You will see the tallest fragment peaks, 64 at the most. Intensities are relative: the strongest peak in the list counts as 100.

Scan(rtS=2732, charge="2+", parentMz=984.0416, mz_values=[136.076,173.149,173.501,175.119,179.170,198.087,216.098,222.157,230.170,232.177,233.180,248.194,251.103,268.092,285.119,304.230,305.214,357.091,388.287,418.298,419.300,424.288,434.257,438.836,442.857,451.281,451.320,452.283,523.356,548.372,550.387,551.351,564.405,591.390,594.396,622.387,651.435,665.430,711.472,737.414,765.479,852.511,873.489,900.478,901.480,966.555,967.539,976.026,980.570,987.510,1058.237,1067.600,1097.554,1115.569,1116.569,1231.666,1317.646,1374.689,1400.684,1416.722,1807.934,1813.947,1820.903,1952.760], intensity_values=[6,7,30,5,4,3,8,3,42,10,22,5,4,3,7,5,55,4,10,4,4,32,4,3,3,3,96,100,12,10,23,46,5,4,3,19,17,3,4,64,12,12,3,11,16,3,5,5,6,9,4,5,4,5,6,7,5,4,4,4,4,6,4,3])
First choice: (tmtpro)-FVADYSQSNTVK(tmtpro)
Conf.: near certain, 99%
Mods: a TMTpro tag on the N-terminus and a TMTpro tag on K12; Molecular formula: C76[13C]14H141N17[15N]4O27; Intensity explained: 67%; Organism: Rattus norvegicus; Neutral mass: 1966.069 Da
What each peak is: 452.283 = b1, 451.320 = y1, 737.414 = b4, 305.214 = whole tag, 551.351 = b2, 424.288 = a1, 550.387 = y2, 622.387 = b3, 651.435 = y3, 765.479 = y4, 852.511 = y5, 523.356 = a2, 900.478 = b5, 987.510 = b6, 216.098 = int(SQ), 1116.569 = b7 isotope, 136.076 = imm(Y), 980.570 = y6, 1115.569 = b7, 1067.600 = y7, 1416.722 = y10, 1097.554 = b7-H2O, 251.103 = int(YS), 198.087 = int(SQ-H2O), 594.396 = a3

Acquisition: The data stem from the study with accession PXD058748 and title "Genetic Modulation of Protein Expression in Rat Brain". The sample was taken from Rattus norvegicus. Proteins were cut into peptides with trypsin. MS instrument: Orbitrap Fusion | fragmentation: HCD.